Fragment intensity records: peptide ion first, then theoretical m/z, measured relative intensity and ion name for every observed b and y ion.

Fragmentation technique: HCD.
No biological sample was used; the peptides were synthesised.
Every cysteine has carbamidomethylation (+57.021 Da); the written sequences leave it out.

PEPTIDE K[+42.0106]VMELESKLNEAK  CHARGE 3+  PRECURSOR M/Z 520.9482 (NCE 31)
147.113 13 y1
218.150 21 y2
270.181 21 b2
347.193 1 y3
395.227 15 y7²⁺
401.222 6 b3
459.748 2 y8²⁺
461.235 9 y4
516.290 21 y9²⁺
530.264 9 b4
574.320 18 y5
580.812 15 y10²⁺
643.348 9 b5
646.332 100 y11²⁺
695.866 30 y12²⁺
702.414 7 y6
772.391 3 b6
789.446 23 y7
918.489 16 y8
1031.573 15 y9
1160.616 8 y10

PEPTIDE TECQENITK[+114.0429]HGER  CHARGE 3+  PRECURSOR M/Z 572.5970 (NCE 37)
175.119 25 y1
231.098 39 b2
249.625 12 y4²⁺
304.162 9 y2
361.183 59 y3
370.694 6 y5²⁺
391.128 6 b3
421.217 20 y6²⁺
477.759 13 y7²⁺
498.242 93 y4
534.781 13 y8²⁺
599.302 16 y9²⁺
663.331 6 y10²⁺
740.380 52 y5
743.347 21 y11²⁺
841.427 100 y6
954.512 29 y7
1068.554 34 y8
1197.597 30 y9
1325.656 3 y10

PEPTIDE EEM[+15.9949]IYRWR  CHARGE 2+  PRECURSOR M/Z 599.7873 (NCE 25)
175.119 56 y1
259.092 8 b2
340.685 4 y4²⁺
361.198 26 y2
406.128 10 b3
470.745 78 y6²⁺
517.299 7 y3
519.212 5 b4
535.266 100 y7²⁺
680.363 8 y4
793.447 4 y5
838.376 10 b6
1024.456 27 b7

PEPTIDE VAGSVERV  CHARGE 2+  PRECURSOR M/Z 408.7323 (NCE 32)
118.086 4 y1
171.113 22 b2
228.134 2 b3
274.187 7 y2
315.166 2 b4
403.230 9 y3
502.298 8 y4
589.330 11 y5
646.352 100 y6
699.378 4 b7
717.389 72 y7

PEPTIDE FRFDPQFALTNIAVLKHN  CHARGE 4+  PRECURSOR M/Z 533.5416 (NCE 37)
133.061 4 y1
270.120 32 y2
283.640 8 b4²⁺
304.177 7 b2
332.166 4 b5²⁺
396.195 5 b6²⁺
397.748 2 y7²⁺
398.215 12 y3
451.245 2 b3
454.769 4 y8²⁺
469.730 4 b7²⁺
505.293 10 y9²⁺
511.299 17 y4
561.835 8 y10²⁺
566.272 100 b4
597.354 6 y11²⁺
610.367 13 y5
663.325 8 b5
670.888 4 y12²⁺
681.404 24 y6
791.383 33 b6
794.488 6 y7
908.531 6 y8
938.452 2 b7
992.542 2 y17²⁺
1009.579 7 y9
1122.663 2 y10

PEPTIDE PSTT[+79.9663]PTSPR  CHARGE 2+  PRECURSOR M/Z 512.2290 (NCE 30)
175.119 4 y1
185.092 21 b2
272.172 6 y2
286.140 5 b3
359.204 6 y3
467.154 7 b4
557.304 100 y5
839.366 10 y7
926.398 20 y8

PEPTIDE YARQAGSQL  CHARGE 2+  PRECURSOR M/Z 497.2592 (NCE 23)
132.102 23 y1
235.108 14 b2
260.160 18 y2
295.656 2 b5²⁺
324.167 5 b6²⁺
347.193 7 y3
367.683 20 b7²⁺
391.209 8 b3
404.214 7 y4
431.712 100 b8²⁺
475.251 4 y5
519.267 11 b4
590.305 41 b5
603.310 2 y6
647.326 45 b6
734.358 72 b7
759.411 21 y7
830.448 7 y8
862.417 65 b8

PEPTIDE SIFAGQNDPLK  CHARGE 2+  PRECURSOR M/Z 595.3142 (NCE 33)
147.113 12 y1
201.123 49 b2
260.197 5 y2
348.192 19 b3
357.250 65 y3
419.229 2 b4
421.722 2 y8²⁺
472.277 10 y4
495.256 5 y9²⁺
586.320 17 y5
714.378 7 y6
771.400 100 y7
842.437 78 y8
989.505 82 y9

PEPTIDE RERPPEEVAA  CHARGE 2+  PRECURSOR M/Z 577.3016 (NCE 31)
383.204 67 b6²⁺
442.252 67 b3
447.725 100 b7²⁺
497.259 33 b8²⁺
532.778 67 b9²⁺
712.351 67 y7

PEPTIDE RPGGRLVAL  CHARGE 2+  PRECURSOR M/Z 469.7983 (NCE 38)
132.102 20 y1
203.139 22 y2
262.656 23 b5²⁺
311.183 4 b3
319.198 6 b6²⁺
368.204 8 b4
368.732 9 b7²⁺
391.748 12 y8²⁺
404.251 14 b8²⁺
628.414 4 y6
685.436 24 y7
782.488 100 y8